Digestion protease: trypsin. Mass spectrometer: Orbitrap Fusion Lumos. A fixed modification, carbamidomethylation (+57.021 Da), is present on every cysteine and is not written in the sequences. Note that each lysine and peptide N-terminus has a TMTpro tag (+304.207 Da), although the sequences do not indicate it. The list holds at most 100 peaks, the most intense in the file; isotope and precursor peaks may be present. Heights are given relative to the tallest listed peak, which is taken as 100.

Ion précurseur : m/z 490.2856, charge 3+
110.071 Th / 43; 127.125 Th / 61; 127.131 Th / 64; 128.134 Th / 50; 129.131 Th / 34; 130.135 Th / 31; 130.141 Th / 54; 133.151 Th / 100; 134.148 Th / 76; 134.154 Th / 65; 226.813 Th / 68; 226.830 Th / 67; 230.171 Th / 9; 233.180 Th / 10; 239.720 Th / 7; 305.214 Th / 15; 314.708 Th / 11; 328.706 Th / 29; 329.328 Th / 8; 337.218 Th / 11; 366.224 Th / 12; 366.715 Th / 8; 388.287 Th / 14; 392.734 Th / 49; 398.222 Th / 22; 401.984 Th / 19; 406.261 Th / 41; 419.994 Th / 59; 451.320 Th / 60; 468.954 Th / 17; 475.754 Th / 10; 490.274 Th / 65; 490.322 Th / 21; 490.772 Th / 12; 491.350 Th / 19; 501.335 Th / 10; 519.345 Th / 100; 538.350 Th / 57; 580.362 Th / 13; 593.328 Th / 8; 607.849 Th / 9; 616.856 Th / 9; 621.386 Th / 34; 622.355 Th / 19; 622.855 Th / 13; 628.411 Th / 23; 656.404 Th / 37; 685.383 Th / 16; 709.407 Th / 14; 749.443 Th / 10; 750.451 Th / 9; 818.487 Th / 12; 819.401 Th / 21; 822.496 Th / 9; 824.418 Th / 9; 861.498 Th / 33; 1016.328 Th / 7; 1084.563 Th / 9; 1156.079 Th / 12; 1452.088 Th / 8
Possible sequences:
#1 TIHQM[+15.9949]SK, probability 0.99
Modifications: oxidation on M5; Precursor error: -1.0 ppm; Share of listed intensity explained: 64%; Precursor neutral mass: 1467.835 Da
Assigned peaks:
H immonium	110.071
reporter	127.125
reporter	127.131
reporter	128.134
reporter	129.131
reporter	130.135
reporter	130.141
reporter	133.151
reporter	134.148
reporter	134.154
cleaved tag	305.214
b3²⁺	328.706
b4²⁺	392.734
y4-H2O²⁺	398.222
b1	406.261
y1	451.320
p-CH4SO³⁺	468.954
y5²⁺	475.754
b2-H2O	501.335
b2	519.345
y2	538.350
y3-CH4SO	621.386
a3	628.411
b3	656.404
y3	685.383
y4-CH4SO	749.443
y4-CH4SO M+1	750.451